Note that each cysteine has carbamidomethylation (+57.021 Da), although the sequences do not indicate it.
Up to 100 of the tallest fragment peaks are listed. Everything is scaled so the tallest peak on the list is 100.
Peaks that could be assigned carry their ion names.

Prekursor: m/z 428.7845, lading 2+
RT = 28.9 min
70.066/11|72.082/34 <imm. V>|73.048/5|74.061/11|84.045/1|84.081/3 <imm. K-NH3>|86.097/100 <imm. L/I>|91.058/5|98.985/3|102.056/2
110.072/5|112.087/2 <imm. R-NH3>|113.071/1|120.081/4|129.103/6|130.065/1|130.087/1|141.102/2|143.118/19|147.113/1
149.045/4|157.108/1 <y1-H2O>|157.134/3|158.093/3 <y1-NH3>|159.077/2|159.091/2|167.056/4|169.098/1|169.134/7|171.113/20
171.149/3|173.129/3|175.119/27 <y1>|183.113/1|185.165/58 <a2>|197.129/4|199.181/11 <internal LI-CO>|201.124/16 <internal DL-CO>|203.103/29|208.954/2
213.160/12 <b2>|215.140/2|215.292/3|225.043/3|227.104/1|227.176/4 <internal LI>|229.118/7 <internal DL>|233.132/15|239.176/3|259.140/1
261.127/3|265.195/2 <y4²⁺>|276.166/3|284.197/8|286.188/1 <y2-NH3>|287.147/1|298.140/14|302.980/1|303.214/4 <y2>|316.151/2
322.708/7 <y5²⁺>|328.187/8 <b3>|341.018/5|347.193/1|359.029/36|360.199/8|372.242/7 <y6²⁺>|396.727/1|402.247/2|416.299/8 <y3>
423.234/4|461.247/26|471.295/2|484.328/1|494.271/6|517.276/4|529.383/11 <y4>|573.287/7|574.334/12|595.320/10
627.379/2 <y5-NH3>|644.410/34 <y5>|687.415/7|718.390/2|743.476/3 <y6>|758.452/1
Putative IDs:
1. LVDLIKR: 99%
Mods: none | Calculated monoisotopic mass: 855.5542 Da | Mass error: +0.3 ppm | Bonds covered: 6 of 6 | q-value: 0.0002 | Source protein: GntR-family transcriptional regulator (FRAAL3126, Q0RL35) | Species: Frankia alni | Precursor neutral mass: 855.554 Da | Order taken from the database: none

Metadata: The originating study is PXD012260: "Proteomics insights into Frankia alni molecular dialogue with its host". The biological source of the sample is Frankia alni ACN14a. Experimental condition: strain: ACN14a. The protein sample was treated with trypsin for digestion. Tandem mass spectra were obtained on Q Exactive.